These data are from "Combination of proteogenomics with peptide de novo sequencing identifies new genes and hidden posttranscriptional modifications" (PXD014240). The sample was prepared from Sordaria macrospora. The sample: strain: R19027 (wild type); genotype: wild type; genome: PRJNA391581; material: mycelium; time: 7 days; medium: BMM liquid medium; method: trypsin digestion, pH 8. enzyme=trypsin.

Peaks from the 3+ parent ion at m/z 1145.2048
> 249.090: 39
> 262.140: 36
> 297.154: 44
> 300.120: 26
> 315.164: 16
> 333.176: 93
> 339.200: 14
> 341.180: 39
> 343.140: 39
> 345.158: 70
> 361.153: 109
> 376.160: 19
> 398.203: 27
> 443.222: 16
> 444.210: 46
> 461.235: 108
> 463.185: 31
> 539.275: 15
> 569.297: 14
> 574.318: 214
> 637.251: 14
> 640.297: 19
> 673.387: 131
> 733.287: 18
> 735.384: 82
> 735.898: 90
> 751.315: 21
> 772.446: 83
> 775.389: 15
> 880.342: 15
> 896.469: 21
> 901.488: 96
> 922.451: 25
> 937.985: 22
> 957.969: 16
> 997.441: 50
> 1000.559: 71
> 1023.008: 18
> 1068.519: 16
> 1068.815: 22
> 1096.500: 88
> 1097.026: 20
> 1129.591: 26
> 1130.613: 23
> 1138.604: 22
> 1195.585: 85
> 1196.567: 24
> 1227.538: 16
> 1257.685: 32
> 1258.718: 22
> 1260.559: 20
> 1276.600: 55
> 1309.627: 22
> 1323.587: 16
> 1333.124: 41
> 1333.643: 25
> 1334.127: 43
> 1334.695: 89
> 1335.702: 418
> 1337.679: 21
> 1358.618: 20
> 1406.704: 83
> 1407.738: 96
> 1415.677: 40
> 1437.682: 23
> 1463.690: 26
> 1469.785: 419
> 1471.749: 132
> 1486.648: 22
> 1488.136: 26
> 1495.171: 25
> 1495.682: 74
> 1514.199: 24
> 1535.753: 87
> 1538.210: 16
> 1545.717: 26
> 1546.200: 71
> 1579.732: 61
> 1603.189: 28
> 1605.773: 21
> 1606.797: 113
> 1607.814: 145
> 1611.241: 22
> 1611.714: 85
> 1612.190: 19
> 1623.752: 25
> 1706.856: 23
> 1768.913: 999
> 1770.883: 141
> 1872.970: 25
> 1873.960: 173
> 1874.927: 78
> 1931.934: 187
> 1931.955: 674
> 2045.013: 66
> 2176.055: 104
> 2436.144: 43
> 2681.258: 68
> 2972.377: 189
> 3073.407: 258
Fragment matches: internal M[+15.9949]T 249.090, y2 262.140, b3-CH4SO 297.154, y3-H2O 315.164, y3 333.176, internal PDK 341.180, b3-H2O 343.140, b3 361.153, internal NNF 376.160, b4-CH4SO 398.203, y4-H2O 443.222, y4-NH3 444.210, y4 461.235, y5 574.318, y6 673.387, y13++ 735.384, b7-H2O 751.315, y7 772.446, y8 901.488, y17-NH3++ 957.969, y9 1000.559, y18++ 1023.008, y10 1129.591, y11 1257.685, y23++ 1333.124, y13 1469.785, y16 1768.913, y17 1931.955, y18 2045.013, y19 2176.055, y26 2972.377, y27 3073.407
Best match: NVM[+15.9949]TGSYNNNFMIYPSDPDKEVEVVLQADK (confidence 99%)
Calculated mass: 3432.5854 Da
Bonds covered: 18 of 29
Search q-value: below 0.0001